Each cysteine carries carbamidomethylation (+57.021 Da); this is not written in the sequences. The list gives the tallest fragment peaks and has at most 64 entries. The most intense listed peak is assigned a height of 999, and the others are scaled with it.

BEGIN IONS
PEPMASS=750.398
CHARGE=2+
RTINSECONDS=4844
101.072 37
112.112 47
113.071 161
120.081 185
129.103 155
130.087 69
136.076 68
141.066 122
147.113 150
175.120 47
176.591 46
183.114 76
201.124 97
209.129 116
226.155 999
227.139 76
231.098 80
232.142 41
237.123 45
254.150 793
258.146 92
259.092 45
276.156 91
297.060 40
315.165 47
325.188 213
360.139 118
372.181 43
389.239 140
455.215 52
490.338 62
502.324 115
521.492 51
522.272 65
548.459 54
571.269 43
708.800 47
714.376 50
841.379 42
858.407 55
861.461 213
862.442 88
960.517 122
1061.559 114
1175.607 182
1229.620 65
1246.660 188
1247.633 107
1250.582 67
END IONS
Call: [+26.0157]-NLANTVTEEILEK (0.80)
Ion assignments: 226.155 = a2; 254.150 = b2; 325.188 = b3; 861.461 = y7; 1246.660 = y11; 1175.607 = y10; 113.071 = a1; 129.103 = y1-H2O; 147.113 = y1; 389.239 = y3; 960.517 = y8; 141.066 = b1; 360.139 = internal TEE; 502.324 = y4; 1061.559 = y9; 201.124 = internal TV; 258.146 = y2-H2O; 276.156 = y2; 231.098 = internal TE; 183.114 = internal TV-H2O; 130.087 = y1-NH3; 1229.620 = y11-NH3; 522.272 = b5-H2O; 315.165 = internal NTV; 237.123 = b2-NH3; 259.092 = internal EE

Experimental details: The study's record names Escherichia coli and Homo sapiens. The sample: strain: HEK-293; material: cells; method: Q Exactive, data-dependent HCD, unlabeled. Protein digestion was performed with trypsin. The spectra were recorded with HCD fragmentation.